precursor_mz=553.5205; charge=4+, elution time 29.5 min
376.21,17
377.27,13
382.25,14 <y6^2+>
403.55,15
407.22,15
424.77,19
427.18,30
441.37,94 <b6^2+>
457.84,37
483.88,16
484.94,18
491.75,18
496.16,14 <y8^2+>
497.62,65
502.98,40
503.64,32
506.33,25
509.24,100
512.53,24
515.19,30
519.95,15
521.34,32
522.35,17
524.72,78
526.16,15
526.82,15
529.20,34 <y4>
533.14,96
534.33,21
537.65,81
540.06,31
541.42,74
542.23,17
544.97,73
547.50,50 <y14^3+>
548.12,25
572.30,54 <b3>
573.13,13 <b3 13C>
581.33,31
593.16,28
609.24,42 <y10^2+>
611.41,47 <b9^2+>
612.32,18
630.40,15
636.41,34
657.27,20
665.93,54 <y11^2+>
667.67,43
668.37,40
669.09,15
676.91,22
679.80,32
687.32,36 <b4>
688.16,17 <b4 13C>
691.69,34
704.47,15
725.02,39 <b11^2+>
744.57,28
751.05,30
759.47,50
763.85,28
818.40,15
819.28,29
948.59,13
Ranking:
- [+229.1629]-NIDDGHIININSM[+15.9949]C[+57.0215]GHR - 0.99
Modifications: a TMT 6/10/11-plex tag on the N-terminus, oxidation on M13 and carbamidomethylation on C14
Molecular formula: C87[13C]4H148N29[15N]O30S2
Calculated monoisotopic mass: 2210.0524 Da
Error: +0.2 ppm
Intensity explained: 24%
Backbone bonds with an ion: 7 of 16
Source protein: Dehydrogenase/reductase SDR family member 11 (Dhrs11, Q3U0B3)
Position in protein: 140-156
Neutral mass: 2210.053 Da
Stretches of unproven order: N1-D3, G5-H6, I8-N9, I10-N11, S12-M13, C14-R17

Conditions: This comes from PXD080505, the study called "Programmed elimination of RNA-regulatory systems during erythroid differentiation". Organisms in this study: Homo sapiens and Mus musculus. Experimental condition: material: sorted blood reticulocytes; method: TMT multiplexed, SPS-MS3 with FAIMS; fraction: BPRP fraction 12. Enzyme: trypsin. Peptide fragmentation: CID. The fragment scans are low resolution (about ±0.5 m/z).